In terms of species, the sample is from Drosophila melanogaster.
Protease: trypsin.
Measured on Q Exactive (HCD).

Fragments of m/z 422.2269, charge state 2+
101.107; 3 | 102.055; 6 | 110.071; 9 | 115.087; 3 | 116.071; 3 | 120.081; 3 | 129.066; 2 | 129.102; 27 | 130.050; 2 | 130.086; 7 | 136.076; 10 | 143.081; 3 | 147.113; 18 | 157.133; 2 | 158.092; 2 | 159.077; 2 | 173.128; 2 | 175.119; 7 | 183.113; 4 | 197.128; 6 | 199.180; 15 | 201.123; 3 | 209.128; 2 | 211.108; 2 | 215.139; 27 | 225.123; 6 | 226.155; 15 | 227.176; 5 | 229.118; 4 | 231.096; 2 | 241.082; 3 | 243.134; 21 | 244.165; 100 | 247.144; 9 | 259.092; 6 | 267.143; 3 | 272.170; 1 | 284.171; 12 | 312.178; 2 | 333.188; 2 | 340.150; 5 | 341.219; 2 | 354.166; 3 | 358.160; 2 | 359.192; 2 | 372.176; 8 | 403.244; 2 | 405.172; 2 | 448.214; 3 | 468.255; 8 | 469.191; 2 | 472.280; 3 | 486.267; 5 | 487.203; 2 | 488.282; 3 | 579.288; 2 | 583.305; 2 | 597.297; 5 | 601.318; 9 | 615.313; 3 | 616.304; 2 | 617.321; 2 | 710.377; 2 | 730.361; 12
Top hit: IEEIDPK [0.99]
Mass error: +0.8 ppm
Matched intensity: 66%
Bonds covered: 6 of 6
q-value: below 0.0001
Organism: Drosophila melanogaster
Residues whose order the peaks leave open: none
Peak labels:
244.165	y2
215.139	a2
129.102	y1-H2O
243.134	b2
147.113	y1
226.155	y2-H2O
730.361	y6
601.318	y5
372.176	b3
130.086	y1-NH3
225.123	b2-H2O
102.055	immonium E
259.092	EE internal
340.150	EID-H2O internal
229.118	ID internal
201.123	ID-CO internal
472.280	y4
354.166	b3-H2O
241.082	EE-H2O internal
101.107	immonium K
359.192	y3
231.096	EE-CO internal
358.160	EID internal
583.305	y5-H2O
487.203	EEID internal